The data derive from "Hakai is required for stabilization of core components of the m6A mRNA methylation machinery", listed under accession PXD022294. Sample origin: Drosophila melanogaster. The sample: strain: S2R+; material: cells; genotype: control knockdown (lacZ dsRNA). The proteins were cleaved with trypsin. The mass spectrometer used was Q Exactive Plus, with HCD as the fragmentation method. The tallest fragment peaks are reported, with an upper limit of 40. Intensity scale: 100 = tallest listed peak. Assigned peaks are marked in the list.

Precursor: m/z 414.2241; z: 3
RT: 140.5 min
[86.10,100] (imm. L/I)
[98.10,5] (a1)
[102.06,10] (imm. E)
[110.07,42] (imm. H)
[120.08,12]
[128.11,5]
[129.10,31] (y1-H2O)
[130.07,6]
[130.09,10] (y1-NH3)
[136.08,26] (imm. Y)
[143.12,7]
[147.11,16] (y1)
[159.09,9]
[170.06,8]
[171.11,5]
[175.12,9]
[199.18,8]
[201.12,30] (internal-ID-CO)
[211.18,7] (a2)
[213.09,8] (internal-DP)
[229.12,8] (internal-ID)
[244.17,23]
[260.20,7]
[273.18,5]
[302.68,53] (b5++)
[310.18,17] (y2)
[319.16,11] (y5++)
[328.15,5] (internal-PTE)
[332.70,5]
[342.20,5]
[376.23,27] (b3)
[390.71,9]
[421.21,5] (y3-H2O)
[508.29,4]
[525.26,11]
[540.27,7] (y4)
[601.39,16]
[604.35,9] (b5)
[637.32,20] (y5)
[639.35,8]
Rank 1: [Delta:H(2)C(2)]-VLHIDPTEYK
Assignment confidence: 85%
PTMs: an acetaldehyde adduct on the N-terminus
Calculated monoisotopic mass: 1239.6499 Da
Error: +0.4 ppm
Cleavages seen: 5 of 9
Source protein: Coatomer subunit alpha (alphaCOP, O77285)
Position in protein: 588-597
Precursor neutral mass: 1239.650 Da